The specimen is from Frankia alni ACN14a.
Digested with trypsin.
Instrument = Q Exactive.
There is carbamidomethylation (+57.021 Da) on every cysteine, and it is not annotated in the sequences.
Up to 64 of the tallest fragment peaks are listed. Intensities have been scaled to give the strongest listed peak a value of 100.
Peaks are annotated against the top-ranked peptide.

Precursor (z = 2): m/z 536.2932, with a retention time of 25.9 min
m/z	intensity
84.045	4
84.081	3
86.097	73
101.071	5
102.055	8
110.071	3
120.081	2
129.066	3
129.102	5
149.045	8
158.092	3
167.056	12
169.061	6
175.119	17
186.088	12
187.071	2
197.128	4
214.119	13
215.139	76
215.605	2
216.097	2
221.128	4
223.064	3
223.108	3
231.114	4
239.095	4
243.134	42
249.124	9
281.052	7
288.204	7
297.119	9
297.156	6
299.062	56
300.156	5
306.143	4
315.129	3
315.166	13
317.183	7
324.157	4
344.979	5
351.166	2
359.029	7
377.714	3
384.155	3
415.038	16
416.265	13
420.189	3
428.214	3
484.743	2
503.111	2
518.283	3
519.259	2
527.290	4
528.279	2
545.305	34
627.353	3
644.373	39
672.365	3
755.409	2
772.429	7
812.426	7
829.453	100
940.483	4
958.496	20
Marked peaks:
m/z 84.045: imm. E-H2O
m/z 86.097: imm. L/I
m/z 101.071: imm. Q
m/z 102.055: imm. E
m/z 158.092: y1-NH3
m/z 169.061: int(EG-H2O)
m/z 175.119: y1
m/z 186.088: int(GQ)
m/z 187.071: int(EG)
m/z 215.139: a2
m/z 243.134: b2
m/z 288.204: y2
m/z 297.119: int(EGQ-H2O)
m/z 300.156: b3
m/z 315.129: int(EGQ)
m/z 377.714: y6-H2O^2
m/z 416.265: y3
m/z 428.214: b4
m/z 527.290: y4-H2O
m/z 528.279: y4-NH3
m/z 545.305: y4
m/z 644.373: y5
m/z 755.409: y6-NH3
m/z 772.429: y6
m/z 812.426: y7-NH3
m/z 829.453: y7
m/z 940.483: y8-H2O
m/z 958.496: y8
First choice: LEGQVEQLR, probability 0.99
Modifications: none
Molecular formula: C45H78N14O16
Bond coverage: 8 of 8
From protein: Cell wall synthesis protein Wag31 (FRAAL2205, Q0RNN2)
Order not shown by the fragments: none